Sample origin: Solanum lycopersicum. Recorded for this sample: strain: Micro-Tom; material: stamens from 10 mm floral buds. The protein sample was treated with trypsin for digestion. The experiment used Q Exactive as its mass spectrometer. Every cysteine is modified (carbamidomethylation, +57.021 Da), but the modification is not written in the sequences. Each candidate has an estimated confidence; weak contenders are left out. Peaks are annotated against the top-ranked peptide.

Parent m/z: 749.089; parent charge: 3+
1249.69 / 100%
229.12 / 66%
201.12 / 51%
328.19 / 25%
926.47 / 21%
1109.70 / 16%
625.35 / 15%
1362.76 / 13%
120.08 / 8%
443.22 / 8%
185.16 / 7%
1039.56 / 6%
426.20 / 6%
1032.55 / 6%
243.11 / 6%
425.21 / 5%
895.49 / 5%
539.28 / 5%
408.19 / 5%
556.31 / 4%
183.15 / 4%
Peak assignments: {"926.47": "y8", "1039.56": "y9", "1249.69": "y11", "625.35": "y11 2+", "1362.76": "y12", "229.12": "b2", "328.19": "b3", "201.12": "a2", "243.11": "int NGA", "443.22": "int SQLN"}
Peptide matches:
  DLVLSNGALIPLLSQLNEHAK	0.90
Explained intensity: 82%
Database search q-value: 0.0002
From protein: Importin subunit alpha (LOC101257502, A0A3Q7EFC3)
Organism: Solanum lycopersicum